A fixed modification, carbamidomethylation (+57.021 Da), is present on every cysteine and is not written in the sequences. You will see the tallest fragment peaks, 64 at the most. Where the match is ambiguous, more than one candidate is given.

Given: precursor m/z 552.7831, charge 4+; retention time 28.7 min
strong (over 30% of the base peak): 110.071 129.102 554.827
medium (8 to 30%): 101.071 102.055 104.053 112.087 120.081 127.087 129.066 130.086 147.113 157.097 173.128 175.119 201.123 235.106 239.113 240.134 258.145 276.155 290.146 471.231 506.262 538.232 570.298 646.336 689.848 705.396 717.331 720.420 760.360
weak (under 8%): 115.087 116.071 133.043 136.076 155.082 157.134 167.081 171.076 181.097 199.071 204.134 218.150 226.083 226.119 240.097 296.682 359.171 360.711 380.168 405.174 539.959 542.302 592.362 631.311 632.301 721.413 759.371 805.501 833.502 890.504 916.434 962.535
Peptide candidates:
1. RDQAVM[+15.9949]ISGESGAGKTEATKR (probable)
Modifications: oxidation on M6
Chemical formula: C88H154N30O34S
Precursor error: +3.1 ppm
Explained intensity: 24%
Organism: Homo sapiens
Precursor neutral mass: 2207.103 Da
Stretches of unproven order: R1-A4, G9-A13, G14-K15, T16-K20
Fragment annotation: 175.119 (y1+); 705.396 (y6+); 890.504 (y8+); 646.336 (y13++); 689.848 (y14++); 471.231 (b4+); 570.298 (b5+); 717.331 (b6+); 359.171 (b6++); 542.302 (a5+); 101.071 (Q immonium); 102.055 (E immonium); 104.053 (M immonium); 112.087 (R-NH3 immonium)

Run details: The sample was obtained from Homo sapiens. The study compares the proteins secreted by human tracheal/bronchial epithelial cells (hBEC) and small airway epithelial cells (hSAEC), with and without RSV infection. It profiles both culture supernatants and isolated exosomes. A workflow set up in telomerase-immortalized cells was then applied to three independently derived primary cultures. The proteins had been digested by trypsin. Precursor fragmentation: HCD.